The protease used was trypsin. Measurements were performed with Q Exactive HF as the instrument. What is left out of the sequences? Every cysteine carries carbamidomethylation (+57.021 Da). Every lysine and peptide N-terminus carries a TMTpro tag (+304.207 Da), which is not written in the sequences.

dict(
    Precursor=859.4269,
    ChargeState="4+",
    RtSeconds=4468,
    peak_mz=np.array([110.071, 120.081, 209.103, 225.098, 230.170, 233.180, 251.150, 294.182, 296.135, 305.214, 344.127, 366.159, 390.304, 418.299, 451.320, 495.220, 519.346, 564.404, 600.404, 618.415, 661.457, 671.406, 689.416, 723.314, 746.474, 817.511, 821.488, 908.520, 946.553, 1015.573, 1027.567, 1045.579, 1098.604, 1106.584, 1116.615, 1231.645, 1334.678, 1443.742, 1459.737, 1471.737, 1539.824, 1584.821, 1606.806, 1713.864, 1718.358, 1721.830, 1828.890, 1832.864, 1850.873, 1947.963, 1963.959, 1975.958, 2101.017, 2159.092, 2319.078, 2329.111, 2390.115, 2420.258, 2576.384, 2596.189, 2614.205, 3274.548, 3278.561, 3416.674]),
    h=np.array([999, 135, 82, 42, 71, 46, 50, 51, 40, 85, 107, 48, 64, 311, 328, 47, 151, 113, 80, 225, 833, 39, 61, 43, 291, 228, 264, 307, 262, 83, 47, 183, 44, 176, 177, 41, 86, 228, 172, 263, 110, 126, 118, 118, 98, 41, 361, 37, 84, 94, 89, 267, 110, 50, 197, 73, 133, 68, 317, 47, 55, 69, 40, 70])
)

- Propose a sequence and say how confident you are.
  #1 LTVQAECPMHLEDFPMDAHSCPLK [very strong, 99%]

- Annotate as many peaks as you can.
  - 110.07: H immonium
- 120.08: F immonium
- 209.10: int AH
- 225.10: int HS
- 251.15: int HL
- 296.14: int AHS
- 305.21: tag ion
- 344.13: int PMD
- 366.16: int PMH
- 390.30: a1
- 418.30: b1
- 451.32: y1
- 495.22: int HLED
- 519.35: b2
- 564.40: y2
- 600.40: b3-18
- 618.42: b3
- 661.46: y3
- 723.31: int PMHLED
- 746.47: b4
- 817.51: b5
- 821.49: y4
- 908.52: y5
- 946.55: b6
- 1027.57: y6-18
- 1045.58: y6
- 1098.60: y7-18
- 1106.58: b7
- 1116.62: y7
- 1231.65: y8
- 1334.68: b9
- 1443.74: a10
- 1459.74: y10
- 1471.74: b10
- 1584.82: b11
- 1606.81: y11
- 1713.86: b12
- 1721.83: y12
- 1828.89: b13
- 1832.86: y13-18
- 1850.87: y13
- 1947.96: a14
- 1963.96: y14
- 1975.96: b14
- 2101.02: y15
- 2319.08: b17
- 2329.11: y17
- 2390.12: b18
- 2596.19: b20-18
- 2614.21: b20

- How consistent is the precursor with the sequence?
  The theoretical value, m/z 859.4270, yields a relative error of -0.1 ppm.

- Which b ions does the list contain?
  b1, b2, b3, b4, b5, b6, b7, b9, b10, b11, b12, b13, b14, b17, b18 and b20.